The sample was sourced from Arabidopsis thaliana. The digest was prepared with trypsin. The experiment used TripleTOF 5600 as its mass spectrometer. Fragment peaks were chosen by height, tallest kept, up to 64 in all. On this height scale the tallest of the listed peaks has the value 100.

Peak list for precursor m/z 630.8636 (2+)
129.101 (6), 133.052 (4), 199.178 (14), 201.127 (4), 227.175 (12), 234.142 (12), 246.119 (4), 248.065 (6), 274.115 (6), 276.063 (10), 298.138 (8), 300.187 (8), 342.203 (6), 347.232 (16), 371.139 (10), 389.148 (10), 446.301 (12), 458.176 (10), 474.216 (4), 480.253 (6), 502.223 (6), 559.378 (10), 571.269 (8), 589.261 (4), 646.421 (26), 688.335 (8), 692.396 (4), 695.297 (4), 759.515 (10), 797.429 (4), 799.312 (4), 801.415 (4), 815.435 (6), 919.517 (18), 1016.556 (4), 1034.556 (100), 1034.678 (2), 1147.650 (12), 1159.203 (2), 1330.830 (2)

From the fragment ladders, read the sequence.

Precursor at m/z 630.8636 and 2+, hence neutral mass 1259.713 Da.

y-ion series, C-terminus onward, starting at 19.018 (water plus a proton):
y2 234.142: +215.124 = a gap (could be K + S, in either order)
y3 347.232: +113.090 = L/I
y4 446.301: +99.069 = V
y5 559.378: +113.077 = L/I
y6 646.421: +87.043 = S
y8 919.517: +273.096 = a gap (could be C(+57.02) + L/I, or S + W, in either order)
y9 1034.556: +115.039 = D
y10 1147.650: +113.094 = L/I
Remaining mass between the last y ion and MH+: 113.07 = L/I

For the b series, read from the N-terminus and start from a proton (1.007):
b2 227.175: +226.168 = a gap consistent with L/I + L/I
b3 342.203: +115.028 = D
b4 502.223: +160.020 = C(+57.02)
b? 815.435: +313.212 = residues not identified by this step

Between the cleavages of b 502.223 and y 646.421, by the precursor mass: 113.08 = L/I

Together the steps give LLDC[Carbamidomethyl]LSLVL<gap 215.124>, with each open stretch written as its mass. Leu and Ile weigh the same, so both are written L.

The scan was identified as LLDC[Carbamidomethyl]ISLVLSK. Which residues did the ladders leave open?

Gap 215.124 -> SK (215.127)
Total: 1259.716 Da calculated, 1259.713 Da from the precursor.

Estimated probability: 99%
Identified fragments:
- 234.142: y2
- 347.232: y3
- 446.301: y4
- 559.378: y5
- 646.421: y6
- 919.517: y8
- 1034.556: y9
- 1147.650: y10
- 227.175: b2
- 342.203: b3
- 502.223: b4
- 815.435: b7
- 129.101: y1-H2O
- 1016.556: y9-H2O
- 797.429: b7-H2O
- 199.178: a2
- 276.063: internal-DC[Carbamidomethyl]
- 389.148: internal-LDC[Carbamidomethyl]